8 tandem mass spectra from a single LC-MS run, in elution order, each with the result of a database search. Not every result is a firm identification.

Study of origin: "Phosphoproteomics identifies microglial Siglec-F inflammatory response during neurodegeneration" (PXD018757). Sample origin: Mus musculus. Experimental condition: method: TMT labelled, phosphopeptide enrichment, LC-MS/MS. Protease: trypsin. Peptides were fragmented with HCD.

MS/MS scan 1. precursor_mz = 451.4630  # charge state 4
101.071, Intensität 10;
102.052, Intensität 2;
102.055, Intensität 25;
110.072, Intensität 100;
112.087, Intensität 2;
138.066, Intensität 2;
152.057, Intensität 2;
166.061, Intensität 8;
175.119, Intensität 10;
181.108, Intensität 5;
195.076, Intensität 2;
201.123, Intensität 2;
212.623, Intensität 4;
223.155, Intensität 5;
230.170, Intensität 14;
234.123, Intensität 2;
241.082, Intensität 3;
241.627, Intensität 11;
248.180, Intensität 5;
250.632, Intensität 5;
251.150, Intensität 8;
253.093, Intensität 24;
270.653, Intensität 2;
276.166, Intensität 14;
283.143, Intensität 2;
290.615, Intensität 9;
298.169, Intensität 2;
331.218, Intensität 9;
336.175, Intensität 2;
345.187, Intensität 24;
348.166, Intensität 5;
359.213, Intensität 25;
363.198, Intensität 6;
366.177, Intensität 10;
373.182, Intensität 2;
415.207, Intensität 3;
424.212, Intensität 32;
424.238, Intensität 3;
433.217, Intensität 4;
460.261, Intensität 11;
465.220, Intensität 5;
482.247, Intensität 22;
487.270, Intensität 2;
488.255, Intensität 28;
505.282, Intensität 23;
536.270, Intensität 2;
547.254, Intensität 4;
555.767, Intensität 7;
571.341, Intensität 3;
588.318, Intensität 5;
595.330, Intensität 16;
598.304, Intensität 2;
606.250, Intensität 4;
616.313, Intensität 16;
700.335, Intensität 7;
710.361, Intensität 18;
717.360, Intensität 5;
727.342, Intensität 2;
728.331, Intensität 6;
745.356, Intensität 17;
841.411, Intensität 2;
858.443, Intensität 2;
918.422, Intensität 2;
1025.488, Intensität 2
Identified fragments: 175.12 = y1 +R | 276.17 = y2 +T | 290.62 = y4++ +HS(+79.97) | 359.21 = b1 +(+229.16)-E | 488.26 = b2 +E | 616.31 = b3 +Q | 745.36 = b4 +E | 858.44 = b5 +L | 555.77 = b7++ +HD | 345.19 = y3-H3PO4 | 482.25 = y4-H3PO4 | 241.63 = y4-H3PO4++ | 595.33 = y5-H3PO4 | 298.17 = y5-H3PO4++ | 710.36 = y6-H3PO4 | 424.21 = y7-H3PO4++ | 598.30 = b3-H2O | 727.34 = b4-H2O | 728.33 = b4-NH3 | 841.41 = b5-NH3 | 547.25 = b7-NH3++ | 331.22 = a1 | 460.26 = a2 | 588.32 = a3 | 717.36 = a4 | 223.16 = int(LH-CO) | 251.15 = int(LH) | 253.09 = int(HD) | 366.18 = int(LHD) | 101.07 = Imm-Q | 102.06 = Imm-E | 110.07 = Imm-H | 112.09 = Imm-R-NH3 | 230.17 = whole tag
Assignment: (+229.16)-EEQELHDIHS(+79.97)TR - 0.95
Cleavages seen: 9 of 11
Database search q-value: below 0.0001
Source protein: Neuronal membrane glycoprotein M6-a (Gpm6a, P35802)
Stretches of unproven order: H6-D7, H9-S10

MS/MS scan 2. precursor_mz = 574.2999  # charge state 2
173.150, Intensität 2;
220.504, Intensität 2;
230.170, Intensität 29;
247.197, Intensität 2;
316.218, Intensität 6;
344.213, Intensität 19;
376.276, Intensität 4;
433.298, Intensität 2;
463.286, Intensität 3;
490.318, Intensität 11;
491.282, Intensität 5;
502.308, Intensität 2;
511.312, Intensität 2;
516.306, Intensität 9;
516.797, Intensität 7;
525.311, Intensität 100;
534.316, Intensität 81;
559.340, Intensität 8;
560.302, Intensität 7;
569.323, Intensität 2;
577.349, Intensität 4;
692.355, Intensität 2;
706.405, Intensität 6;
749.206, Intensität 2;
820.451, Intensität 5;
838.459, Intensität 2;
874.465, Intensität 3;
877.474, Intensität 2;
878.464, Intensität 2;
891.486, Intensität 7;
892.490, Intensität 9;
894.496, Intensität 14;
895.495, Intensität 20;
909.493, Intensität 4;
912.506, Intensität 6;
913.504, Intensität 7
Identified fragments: -
Assignment: unidentified

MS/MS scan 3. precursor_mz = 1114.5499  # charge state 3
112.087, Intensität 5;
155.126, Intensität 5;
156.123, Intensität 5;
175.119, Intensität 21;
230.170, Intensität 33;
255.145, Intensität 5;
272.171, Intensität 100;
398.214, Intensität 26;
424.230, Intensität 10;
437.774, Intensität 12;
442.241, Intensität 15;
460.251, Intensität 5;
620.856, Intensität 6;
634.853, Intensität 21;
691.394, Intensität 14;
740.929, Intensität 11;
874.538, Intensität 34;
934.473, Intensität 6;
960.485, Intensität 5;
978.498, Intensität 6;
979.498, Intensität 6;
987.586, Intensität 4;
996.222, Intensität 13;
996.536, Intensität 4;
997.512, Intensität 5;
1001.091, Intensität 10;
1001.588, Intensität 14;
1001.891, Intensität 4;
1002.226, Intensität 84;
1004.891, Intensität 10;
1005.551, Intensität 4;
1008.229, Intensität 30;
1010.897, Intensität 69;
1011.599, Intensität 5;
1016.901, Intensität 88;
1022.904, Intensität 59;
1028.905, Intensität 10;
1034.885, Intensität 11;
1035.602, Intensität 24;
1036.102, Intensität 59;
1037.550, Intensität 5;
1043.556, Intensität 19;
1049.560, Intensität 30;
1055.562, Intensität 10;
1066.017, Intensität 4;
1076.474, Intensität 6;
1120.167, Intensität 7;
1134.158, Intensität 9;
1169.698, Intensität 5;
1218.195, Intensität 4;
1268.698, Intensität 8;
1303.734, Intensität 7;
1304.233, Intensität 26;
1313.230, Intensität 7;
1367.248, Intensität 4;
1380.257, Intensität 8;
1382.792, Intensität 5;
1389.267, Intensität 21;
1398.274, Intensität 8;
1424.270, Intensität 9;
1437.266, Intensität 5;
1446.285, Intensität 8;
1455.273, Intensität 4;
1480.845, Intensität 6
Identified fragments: 175.12 = y1 +R | 1268.70 = y8 | 634.85 = y8++ | 691.39 = y9++ +I | 960.49 = b7-H3PO4 | 112.09 = Imm-R-NH3 | 230.17 = whole tag
Assignment: (+229.16)-MLS(+79.97)TANMK(+229.16)S(+79.97)SQYIPM(+15.99)HNK(+229.16)QIR - 0.15; else (+229.16)-MLS(+79.97)TANMK(+229.16)SS(+79.97)QYIPM(+15.99)HNK(+229.16)QIR - 0.10; else (+229.16)-MLST(+79.97)ANMK(+229.16)S(+79.97)SQYIPM(+15.99)HNK(+229.16)QIR - 0.05; else (+229.16)-MLST(+79.97)ANMK(+229.16)SS(+79.97)QYIPM(+15.99)HNK(+229.16)QIR - 0.05
Too few site-determining ions to place the modification firmly.

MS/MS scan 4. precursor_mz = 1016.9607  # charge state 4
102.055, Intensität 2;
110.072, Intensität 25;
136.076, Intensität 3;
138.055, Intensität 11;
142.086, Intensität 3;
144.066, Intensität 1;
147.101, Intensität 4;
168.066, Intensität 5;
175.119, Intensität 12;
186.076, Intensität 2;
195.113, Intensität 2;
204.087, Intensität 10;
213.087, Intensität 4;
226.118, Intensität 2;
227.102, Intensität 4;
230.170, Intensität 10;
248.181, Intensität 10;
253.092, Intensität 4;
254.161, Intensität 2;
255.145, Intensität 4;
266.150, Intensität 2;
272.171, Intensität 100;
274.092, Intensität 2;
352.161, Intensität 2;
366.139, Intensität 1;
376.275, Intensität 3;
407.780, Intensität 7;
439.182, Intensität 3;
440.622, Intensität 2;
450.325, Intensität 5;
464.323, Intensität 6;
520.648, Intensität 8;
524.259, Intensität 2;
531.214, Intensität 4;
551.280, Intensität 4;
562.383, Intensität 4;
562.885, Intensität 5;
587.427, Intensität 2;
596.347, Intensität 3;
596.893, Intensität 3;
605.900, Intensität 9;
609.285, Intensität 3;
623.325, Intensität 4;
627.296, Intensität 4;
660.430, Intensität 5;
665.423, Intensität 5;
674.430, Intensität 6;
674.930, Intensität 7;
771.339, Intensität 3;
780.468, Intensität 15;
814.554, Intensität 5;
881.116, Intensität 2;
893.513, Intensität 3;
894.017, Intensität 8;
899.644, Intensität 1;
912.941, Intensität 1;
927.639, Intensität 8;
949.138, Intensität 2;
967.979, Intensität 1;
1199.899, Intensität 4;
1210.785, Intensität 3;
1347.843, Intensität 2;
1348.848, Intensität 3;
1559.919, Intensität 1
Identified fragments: -
Assignment: unassigned

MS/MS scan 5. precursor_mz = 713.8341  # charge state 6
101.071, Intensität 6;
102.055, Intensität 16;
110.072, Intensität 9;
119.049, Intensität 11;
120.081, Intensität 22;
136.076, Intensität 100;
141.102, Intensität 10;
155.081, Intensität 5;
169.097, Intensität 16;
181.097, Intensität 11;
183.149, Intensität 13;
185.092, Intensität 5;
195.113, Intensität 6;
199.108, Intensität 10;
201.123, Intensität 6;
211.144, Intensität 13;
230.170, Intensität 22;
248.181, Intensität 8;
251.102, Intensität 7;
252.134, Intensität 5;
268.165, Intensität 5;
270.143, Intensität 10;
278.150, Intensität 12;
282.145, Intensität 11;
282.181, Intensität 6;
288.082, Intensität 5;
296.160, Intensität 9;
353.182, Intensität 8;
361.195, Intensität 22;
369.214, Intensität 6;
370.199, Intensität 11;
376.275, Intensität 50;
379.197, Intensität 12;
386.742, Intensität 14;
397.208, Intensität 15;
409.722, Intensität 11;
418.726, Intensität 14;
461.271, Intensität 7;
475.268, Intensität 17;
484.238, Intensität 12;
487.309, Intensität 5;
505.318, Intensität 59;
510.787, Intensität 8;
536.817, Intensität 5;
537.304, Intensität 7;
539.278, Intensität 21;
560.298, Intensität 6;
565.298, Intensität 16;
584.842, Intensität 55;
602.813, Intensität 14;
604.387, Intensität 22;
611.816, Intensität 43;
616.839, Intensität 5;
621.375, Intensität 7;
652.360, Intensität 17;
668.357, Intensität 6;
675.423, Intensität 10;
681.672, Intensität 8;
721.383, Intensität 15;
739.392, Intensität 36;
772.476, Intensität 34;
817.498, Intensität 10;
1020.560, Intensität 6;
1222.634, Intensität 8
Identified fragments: 376.28 = y1 +K(+229.16) | 505.32 = y2 +E | 604.39 = y3 +V | 675.42 = y4 +A | 772.48 = y5 +P | 386.74 = y5++ | 584.84 = y9++ | 539.28 = b3 +(+229.16)-GHD | 270.14 = b3++ | 652.36 = b4 +L | 739.39 = b5 +S | 370.20 = b5++ | 418.73 = b6++ +P | 475.27 = b7++ +L | 1020.56 = b8 +A | 510.79 = b8++ | 1222.63 = b10 +SD | 611.82 = b10++ | 668.36 = b11++ +I | 487.31 = y2-H2O | 721.38 = b5-H2O | 361.20 = b5-H2O++ | 409.72 = b6-H2O++ | 602.81 = b10-H2O++ | 141.10 = int(PA-CO) | 169.10 = int(PA) | 181.10 = int(PT-H2O) | 183.15 = int(PL-CO) | 185.09 = int(SP) | 195.11 = int(PP) | 199.11 = int(PT) | 201.12 = int(LS) | 211.14 = int(PL) | 268.17 = int(PAV) | 278.15 = int(PPT-H2O) | 282.18 = int(PLA) | 288.08 = int(GDD) | 296.16 = int(PPT) | 369.21 = int(SPLA) | 397.21 = int(PPTT) | 484.24 = int(PLASD) | 565.30 = int(PPTTPA) | 102.06 = Imm-E | 110.07 = Imm-H | 136.08 = Imm-Y | 230.17 = whole tag
Assignment: (+229.16)-GHDLSPLASDILTNTS(+79.97)GS(+79.97)M(+15.99)DEGDDYLPPTTPAVEK(+229.16) - 0.20; else (+229.16)-GHDLSPLASDILT(+79.97)NTS(+79.97)GSM(+15.99)DEGDDYLPPTTPAVEK(+229.16) - 0.10; else (+229.16)-GHDLSPLASDILTNT(+79.97)S(+79.97)GSM(+15.99)DEGDDYLPPTTPAVEK(+229.16) - 0.10; else (+229.16)-GHDLSPLASDILTNT(+79.97)SGS(+79.97)M(+15.99)DEGDDYLPPTTPAVEK(+229.16) - 0.10
Too few site-determining ions to place the modification firmly.

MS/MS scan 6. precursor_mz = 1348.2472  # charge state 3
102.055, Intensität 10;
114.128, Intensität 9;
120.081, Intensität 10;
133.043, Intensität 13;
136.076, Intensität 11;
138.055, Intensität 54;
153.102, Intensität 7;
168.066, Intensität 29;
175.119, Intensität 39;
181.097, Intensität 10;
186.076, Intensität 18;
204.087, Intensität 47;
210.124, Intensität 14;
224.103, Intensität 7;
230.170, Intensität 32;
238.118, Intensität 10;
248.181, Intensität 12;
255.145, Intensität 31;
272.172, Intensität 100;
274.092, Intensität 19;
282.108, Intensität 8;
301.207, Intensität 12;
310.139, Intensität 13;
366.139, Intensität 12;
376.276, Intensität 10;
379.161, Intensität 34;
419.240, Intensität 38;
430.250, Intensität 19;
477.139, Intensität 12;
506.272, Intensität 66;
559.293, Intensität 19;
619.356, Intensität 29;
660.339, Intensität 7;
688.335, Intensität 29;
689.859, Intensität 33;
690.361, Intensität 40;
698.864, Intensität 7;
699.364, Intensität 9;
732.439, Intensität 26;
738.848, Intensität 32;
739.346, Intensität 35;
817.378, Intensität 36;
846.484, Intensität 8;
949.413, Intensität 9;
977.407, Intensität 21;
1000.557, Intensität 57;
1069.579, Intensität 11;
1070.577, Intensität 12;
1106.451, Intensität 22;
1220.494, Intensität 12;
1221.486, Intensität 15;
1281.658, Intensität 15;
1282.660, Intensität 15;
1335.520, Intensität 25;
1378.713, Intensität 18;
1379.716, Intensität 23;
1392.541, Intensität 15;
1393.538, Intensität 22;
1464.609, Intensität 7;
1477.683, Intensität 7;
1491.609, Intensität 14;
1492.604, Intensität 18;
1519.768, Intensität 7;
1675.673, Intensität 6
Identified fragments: 175.12 = y1 +R | 272.17 = y2 +P | 419.24 = y3 +F | 210.12 = y3++ | 506.27 = y4 +S | 619.36 = y5 +L | 732.44 = y6 +L | 846.48 = y7 +N | 1000.56 = y9 +PG | 738.85 = y13++ | 301.21 = b1 +(+229.16)-A | 430.25 = b2 +E | 559.29 = b3 +E | 688.34 = b4 +E | 817.38 = b5 +E | 977.41 = b6 +C(+57.02) | 1106.45 = b7 +E | 1220.49 = b8 +N | 1335.52 = b9 +D | 1392.54 = b10 +G | 1491.61 = b11 +V | 255.15 = y2-NH3 | 1069.58 = y10-H3PO4 | 1281.66 = y12-H3PO4 | 1378.71 = y13-H3PO4 | 689.86 = y13-H3PO4++ | 1675.67 = b14-NH3 | 660.34 = a4 | 949.41 = a6 | 310.14 = int(PPD) | 477.14 = int(PPDS(+79.97)) | 102.06 = Imm-E | 120.08 = Imm-F | 133.04 = Imm-C(cam) | 136.08 = Imm-Y | 230.17 = whole tag | 690.36 = y13-H3PO4++ iso1 | 739.35 = y13++ iso1 | 1070.58 = y10-H3PO4 iso1 | 1282.66 = y12-H3PO4 iso1 | 1379.72 = y13-H3PO4 iso1 | 1393.54 = b10 iso1 | 1492.60 = b11 iso1
Assignment: (+229.16)-AEEEEC(+57.02)ENDGVGGSLLC(+57.02)SYGT(+79.97)PPDS(+79.97)PGNLLSFPR - 0.50; else (+229.16)-AEEEEC(+57.02)ENDGVGGSLLC(+57.02)S(+79.97)YGTPPDS(+79.97)PGNLLSFPR - 0.20; else (+229.16)-AEEEEC(+57.02)ENDGVGGS(+79.97)LLC(+57.02)SYGTPPDS(+79.97)PGNLLSFPR - 0.20; else (+229.16)-AEEEEC(+57.02)ENDGVGGSLLC(+57.02)SY(+79.97)GTPPDS(+79.97)PGNLLSFPR - 0.10
Too few site-determining ions to place the modification firmly.
Source protein: Phosphatidylinositol 5-phosphate 4-kinase type-2 beta (Pip4k2b, Q80XI4)

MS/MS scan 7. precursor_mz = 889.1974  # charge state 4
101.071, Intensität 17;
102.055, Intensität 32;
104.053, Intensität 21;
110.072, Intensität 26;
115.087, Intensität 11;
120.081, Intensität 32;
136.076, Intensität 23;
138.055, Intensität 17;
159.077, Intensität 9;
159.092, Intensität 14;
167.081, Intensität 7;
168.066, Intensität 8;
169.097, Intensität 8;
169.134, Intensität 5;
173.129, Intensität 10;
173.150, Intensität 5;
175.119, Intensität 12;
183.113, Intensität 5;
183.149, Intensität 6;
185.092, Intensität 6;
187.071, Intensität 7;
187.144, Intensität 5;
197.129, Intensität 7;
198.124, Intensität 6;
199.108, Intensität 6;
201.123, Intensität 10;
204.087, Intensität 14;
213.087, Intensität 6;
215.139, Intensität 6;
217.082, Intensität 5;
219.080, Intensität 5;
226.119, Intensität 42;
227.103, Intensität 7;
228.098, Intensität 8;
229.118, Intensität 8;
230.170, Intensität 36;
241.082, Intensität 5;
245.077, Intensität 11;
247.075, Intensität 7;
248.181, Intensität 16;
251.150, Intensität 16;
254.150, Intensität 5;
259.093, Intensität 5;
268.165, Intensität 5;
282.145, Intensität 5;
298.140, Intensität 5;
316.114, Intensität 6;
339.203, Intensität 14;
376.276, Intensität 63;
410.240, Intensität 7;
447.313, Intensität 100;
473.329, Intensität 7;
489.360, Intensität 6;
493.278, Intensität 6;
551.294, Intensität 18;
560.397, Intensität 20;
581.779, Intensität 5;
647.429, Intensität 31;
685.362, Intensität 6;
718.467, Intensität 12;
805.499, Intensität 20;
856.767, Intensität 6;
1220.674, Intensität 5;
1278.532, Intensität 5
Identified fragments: -
Assignment: unidentified

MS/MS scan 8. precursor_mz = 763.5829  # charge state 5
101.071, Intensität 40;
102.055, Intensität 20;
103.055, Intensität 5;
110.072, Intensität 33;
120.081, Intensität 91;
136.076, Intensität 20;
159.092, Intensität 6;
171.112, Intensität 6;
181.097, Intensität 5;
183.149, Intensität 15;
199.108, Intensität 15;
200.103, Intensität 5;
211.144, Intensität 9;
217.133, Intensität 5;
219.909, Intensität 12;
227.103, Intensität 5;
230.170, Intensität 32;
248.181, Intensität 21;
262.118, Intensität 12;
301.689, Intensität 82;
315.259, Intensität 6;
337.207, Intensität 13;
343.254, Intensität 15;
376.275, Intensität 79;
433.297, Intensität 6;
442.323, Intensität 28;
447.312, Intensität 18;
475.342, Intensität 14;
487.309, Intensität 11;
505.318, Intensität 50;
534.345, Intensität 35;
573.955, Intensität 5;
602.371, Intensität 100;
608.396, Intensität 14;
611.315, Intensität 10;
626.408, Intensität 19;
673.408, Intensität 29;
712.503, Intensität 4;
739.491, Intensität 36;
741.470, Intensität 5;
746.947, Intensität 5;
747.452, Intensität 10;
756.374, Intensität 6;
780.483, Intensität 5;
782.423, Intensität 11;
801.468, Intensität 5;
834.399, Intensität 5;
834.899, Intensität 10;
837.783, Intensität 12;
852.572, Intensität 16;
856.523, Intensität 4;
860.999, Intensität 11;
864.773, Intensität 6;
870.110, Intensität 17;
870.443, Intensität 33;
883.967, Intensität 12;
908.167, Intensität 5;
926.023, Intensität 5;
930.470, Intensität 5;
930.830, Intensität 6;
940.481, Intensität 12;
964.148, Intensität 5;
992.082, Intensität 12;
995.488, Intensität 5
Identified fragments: 376.28 = y1 +K(+229.16) | 505.32 = y2 +E | 602.37 = y3 +P | 301.69 = y3++ | 673.41 = y4 +A | 337.21 = y4++ | 801.47 = y6 +GA | 487.31 = y2-H2O | 200.10 = int(AGA) | 101.07 = Imm-Q | 102.06 = Imm-E | 110.07 = Imm-H | 230.17 = whole tag
Assignment: (+229.16)-K(+229.16)EHAT(+79.97)C(+57.02)GQT(+79.97)GVDNVQSAQAVELAGAAPEK(+229.16) - 0.25; else (+229.16)-K(+229.16)EHATC(+57.02)GQT(+79.97)GVDNVQS(+79.97)AQAVELAGAAPEK(+229.16) - 0.15; else (+229.16)-K(+229.16)EHAT(+79.97)C(+57.02)GQTGVDNVQS(+79.97)AQAVELAGAAPEK(+229.16) - 0.15
Too few site-determining ions to place the modification firmly.